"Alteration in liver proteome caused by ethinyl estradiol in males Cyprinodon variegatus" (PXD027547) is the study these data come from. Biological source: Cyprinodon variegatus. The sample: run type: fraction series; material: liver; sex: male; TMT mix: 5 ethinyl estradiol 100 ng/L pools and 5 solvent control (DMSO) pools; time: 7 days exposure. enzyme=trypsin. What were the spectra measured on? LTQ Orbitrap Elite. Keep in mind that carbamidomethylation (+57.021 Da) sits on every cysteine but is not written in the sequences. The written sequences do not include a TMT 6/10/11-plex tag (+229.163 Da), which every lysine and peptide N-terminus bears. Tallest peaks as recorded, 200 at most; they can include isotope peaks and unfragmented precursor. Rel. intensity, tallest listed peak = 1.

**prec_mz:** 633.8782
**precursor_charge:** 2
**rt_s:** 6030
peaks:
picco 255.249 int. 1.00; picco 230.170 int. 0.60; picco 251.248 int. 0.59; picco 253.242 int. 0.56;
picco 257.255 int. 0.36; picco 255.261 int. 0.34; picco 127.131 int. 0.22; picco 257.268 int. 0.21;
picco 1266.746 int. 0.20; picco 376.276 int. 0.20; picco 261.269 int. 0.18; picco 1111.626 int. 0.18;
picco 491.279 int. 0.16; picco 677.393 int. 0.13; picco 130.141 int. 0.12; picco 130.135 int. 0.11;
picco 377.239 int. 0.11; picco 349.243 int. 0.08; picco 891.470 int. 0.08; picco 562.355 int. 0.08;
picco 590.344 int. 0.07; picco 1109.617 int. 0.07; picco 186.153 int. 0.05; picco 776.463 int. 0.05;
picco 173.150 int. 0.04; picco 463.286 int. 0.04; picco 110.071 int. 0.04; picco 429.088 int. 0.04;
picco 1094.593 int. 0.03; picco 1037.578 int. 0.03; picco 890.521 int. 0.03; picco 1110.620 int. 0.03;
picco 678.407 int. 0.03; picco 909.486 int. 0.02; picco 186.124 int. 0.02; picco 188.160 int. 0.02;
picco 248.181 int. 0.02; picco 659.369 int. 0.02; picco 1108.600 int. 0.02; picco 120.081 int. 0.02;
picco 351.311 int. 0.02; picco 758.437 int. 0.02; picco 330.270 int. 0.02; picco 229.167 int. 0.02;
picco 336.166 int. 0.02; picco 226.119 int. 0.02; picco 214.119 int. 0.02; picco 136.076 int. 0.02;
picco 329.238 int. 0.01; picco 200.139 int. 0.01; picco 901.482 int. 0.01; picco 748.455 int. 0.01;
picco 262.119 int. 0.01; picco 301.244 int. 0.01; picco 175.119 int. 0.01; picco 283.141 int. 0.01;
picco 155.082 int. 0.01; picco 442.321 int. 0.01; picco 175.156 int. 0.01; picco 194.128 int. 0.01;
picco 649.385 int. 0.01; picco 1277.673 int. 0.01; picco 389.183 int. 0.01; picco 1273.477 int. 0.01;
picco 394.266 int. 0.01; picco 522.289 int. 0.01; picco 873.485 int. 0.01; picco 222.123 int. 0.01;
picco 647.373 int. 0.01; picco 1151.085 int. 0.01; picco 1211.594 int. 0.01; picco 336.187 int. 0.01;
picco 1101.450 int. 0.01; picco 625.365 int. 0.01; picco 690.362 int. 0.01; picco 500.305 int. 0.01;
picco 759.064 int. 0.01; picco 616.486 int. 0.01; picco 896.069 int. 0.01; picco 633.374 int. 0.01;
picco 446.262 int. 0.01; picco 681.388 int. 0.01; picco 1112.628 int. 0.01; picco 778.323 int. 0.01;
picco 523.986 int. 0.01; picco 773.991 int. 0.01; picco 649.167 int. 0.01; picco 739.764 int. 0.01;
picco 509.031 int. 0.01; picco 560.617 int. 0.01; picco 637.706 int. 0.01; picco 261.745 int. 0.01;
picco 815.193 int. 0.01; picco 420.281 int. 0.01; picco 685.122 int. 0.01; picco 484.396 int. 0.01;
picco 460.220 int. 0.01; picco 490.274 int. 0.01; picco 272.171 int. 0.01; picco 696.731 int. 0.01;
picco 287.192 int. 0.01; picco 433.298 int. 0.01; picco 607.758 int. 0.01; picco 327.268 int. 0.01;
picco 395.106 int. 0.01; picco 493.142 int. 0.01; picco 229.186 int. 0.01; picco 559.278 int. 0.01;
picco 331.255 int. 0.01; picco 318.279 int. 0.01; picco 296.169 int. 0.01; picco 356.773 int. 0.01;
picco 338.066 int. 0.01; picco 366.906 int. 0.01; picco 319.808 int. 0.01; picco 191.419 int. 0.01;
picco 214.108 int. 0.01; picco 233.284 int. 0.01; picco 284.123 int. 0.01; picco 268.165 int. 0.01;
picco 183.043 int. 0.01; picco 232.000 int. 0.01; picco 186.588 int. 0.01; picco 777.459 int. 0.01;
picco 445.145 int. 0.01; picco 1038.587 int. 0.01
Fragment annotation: 120.081 (F immonium), 127.131 (reporter ion), 130.135 (reporter ion), 130.141 (reporter ion), 230.170 (tag ion), 349.243 (a1), 376.276 (y1), 377.239 (b1), 463.286 (a2), 491.279 (b2), 562.355 (a3), 590.344 (b3), 625.365 (precursor-17^2), 649.385 (a4), 659.369 (b4-18), 677.393 (b4), 748.455 (a5), 758.437 (b5-18), 776.463 (b5), 777.459 (b5 isotope), 873.485 (y6-17), 890.521 (y6), 891.470 (b6), 1266.746 (precursor)
Matches:
1. FNVSVDK - 98%
PTMs: only the fixed ones
Protein match: Valine--tRNA ligase (A0A3Q2DI65)
Residues: 777-783
Order not fixed by the main ion series: none